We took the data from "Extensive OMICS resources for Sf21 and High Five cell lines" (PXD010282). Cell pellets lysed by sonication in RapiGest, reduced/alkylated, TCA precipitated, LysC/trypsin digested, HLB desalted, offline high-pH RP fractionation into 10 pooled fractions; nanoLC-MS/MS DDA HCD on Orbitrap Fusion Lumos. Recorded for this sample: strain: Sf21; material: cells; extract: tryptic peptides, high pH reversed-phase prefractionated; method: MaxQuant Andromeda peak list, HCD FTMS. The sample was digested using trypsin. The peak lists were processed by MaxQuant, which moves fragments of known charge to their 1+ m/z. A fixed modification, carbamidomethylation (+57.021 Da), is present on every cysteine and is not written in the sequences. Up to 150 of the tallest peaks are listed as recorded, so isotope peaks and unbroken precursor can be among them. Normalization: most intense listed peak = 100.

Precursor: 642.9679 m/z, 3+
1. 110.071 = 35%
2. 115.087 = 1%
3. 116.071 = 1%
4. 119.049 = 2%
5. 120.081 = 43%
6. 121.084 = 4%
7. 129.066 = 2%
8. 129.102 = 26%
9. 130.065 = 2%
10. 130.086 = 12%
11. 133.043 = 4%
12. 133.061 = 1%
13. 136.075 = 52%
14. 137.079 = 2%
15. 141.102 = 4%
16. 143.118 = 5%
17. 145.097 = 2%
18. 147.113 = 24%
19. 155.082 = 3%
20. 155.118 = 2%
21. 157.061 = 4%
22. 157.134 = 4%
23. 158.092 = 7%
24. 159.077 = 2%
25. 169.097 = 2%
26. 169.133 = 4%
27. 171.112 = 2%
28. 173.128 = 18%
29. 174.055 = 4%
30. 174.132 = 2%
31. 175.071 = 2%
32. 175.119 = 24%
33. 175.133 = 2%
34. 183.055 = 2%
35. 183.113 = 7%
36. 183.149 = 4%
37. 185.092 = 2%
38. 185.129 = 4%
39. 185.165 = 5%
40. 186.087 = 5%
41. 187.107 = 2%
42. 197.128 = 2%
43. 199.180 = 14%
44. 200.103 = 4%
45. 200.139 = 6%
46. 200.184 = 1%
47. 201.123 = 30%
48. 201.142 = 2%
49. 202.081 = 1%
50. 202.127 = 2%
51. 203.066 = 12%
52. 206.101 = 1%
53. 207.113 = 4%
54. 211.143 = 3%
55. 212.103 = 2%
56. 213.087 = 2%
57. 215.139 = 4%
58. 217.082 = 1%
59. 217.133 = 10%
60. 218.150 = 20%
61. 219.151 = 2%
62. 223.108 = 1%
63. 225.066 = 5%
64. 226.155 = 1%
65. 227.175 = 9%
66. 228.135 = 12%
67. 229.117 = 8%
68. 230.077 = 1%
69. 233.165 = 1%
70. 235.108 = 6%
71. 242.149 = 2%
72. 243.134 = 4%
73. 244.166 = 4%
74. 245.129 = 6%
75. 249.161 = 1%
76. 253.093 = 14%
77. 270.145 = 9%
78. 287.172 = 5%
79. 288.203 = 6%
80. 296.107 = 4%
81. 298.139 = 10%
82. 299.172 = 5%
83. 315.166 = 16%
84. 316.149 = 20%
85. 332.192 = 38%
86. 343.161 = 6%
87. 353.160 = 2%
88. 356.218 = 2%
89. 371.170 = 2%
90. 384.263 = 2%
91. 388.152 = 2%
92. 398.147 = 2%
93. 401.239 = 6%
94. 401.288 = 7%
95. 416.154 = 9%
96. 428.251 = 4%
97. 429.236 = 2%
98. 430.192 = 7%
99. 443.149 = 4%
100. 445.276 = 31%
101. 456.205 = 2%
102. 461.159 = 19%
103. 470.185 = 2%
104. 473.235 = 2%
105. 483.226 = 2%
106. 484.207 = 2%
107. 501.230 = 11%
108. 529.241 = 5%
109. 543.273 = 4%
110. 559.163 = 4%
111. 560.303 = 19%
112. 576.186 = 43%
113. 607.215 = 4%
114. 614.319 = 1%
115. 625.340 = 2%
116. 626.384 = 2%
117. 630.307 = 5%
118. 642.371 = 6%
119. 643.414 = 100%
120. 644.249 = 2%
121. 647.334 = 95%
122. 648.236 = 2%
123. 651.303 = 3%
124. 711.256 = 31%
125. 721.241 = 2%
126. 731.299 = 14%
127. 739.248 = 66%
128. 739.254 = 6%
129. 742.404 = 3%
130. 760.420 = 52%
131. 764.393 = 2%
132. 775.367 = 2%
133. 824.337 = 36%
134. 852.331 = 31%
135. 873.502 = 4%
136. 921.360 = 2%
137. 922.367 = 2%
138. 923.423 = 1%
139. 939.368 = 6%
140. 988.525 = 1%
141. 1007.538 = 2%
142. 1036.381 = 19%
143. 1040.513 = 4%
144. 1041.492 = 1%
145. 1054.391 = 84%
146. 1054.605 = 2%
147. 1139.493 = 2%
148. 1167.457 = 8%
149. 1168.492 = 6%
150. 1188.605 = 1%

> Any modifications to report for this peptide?
None to report.

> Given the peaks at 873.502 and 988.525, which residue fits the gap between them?
The spacing comes out at 115.023. That corresponds to aspartate (D), residue mass 115.027.

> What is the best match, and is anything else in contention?
CYHDYISDILSDINAK
Match probability: 99%
Alternative assignments: none

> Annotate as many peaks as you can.
immonium H = 110.071; y1-H2O = 129.102; y1-NH3 = 130.086; a1 = 133.043; immonium Y = 136.075; immonium Y iso1 = 137.079; y1 = 147.113; int(NA-CO) = 158.092; int(SD-CO) = 175.071; int(NA) = 186.087; int(IL-CO) = 199.180; y2-H2O = 200.139; int(IL-CO) iso1 = 200.184; y2-NH3 = 201.123; y2-H2O iso1 = 201.142; y2-NH3 iso1 = 202.127; int(SD) = 203.066; y2 = 218.150; y2 iso1 = 219.151; int(IL) = 227.175; int(IN) = 228.135; int(DI) = 229.117; int(HD) = 253.093; a2 = 296.107; int(ISD-H2O) = 298.139; int(INA) = 299.172; y3-NH3 = 315.166; int(ISD) = 316.149; y3 = 332.192; int(DIN) = 343.161; int(YHD) = 416.154; y4-NH3 = 428.251; int(ISDI) = 429.236; int(SDIN) = 430.192; b3-H2O = 443.149; y4 = 445.276; b3 = 461.159; b7++ = 470.185; int(HDYI) = 529.241; y5-NH3 = 543.273; y5 = 560.303; b4 = 576.186; y6-NH3 = 630.307; y6 = 647.334; a5 = 711.256; b5-H2O = 721.241; b5 = 739.248; y7-H2O = 742.404; y7 = 760.420; a6 = 824.337; b6 = 852.331; y8 = 873.502; b7-H2O = 921.360; b7-H2O iso1 = 922.367; b7 = 939.368; y9 = 988.525; b8-H2O = 1036.381; b8 = 1054.391

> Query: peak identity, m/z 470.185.
The peak at m/z 470.185 belongs to b7++, i.e. the first 7 residues (CYHDYIS), charge 2+.

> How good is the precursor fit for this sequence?
We calculate m/z 642.9683, so the error is -0.5 ppm.

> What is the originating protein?
SFRICE_006204 (SFRICE_006204, A0A2H1VRN1, Spodoptera frugiperda), residues 352 to 367; the same sequence is also encoded elsewhere (other genes: 2).